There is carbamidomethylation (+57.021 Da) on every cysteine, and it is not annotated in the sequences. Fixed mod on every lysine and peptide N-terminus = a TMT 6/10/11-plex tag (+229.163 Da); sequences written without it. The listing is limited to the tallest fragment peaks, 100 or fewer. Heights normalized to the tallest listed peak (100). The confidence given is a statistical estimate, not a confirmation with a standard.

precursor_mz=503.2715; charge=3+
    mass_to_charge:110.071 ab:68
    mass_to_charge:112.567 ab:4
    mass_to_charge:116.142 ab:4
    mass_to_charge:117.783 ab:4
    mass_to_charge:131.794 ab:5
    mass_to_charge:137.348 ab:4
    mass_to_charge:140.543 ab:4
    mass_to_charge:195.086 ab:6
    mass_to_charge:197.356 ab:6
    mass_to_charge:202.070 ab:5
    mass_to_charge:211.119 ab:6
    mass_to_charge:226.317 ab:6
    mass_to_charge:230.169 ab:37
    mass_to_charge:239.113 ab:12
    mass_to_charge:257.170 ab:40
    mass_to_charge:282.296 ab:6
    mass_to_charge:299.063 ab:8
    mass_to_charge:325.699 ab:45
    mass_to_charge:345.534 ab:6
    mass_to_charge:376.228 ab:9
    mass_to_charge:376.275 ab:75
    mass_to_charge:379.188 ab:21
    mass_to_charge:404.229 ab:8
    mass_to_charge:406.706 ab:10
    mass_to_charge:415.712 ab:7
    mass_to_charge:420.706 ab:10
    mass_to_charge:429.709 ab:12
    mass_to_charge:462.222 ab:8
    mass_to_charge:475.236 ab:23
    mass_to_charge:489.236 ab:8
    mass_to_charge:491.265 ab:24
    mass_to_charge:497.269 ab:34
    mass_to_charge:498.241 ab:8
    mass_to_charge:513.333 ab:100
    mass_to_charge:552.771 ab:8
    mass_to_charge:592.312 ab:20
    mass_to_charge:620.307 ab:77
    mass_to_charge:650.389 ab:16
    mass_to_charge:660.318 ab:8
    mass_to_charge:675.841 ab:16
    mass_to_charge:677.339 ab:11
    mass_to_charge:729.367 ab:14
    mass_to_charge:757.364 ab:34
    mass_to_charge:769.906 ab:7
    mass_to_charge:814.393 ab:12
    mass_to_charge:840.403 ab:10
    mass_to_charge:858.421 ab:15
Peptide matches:
  SSSEHTHHK: 0.99
Modifications: only the fixed ones
Mass error: -1.2 ppm
Matched intensity: 80%
Protein match: Chromodomain-helicase-DNA-binding protein 1 (Chd1, P40201)
Observed mass: 1506.793 Da
Residues the ladder does not order: S1-S2
Annotation: 513.333 y2 | 620.307 b4 | 376.275 y1 | 110.071 imm H | 325.699 y3++ | 257.170 y2++ | 230.169 cleaved tag | 757.364 b5 | 497.269 prec-H2O+++ | 491.265 b3 | 379.188 b5++ | 592.312 a4 | 650.389 y3 | 858.421 b6 | 729.367 a5 | 429.709 b6++ | 239.113 internal HT | 840.403 b6-H2O | 420.706 b6-H2O++ | 376.228 y4++ | 404.229 b2 | 498.241 b7++ | 489.236 b7-H2O++ | 211.119 internal HT-CO

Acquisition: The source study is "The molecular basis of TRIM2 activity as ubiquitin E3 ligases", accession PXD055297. Species in the dataset: Homo sapiens and Mus musculus. Conditions of this sample: method: TMT isobaric labelling, high pH reversed-phase fractionation, nanoLC-MS/MS DDA; fraction: fraction 7. The digesting enzyme was trypsin. Dissociation method: HCD.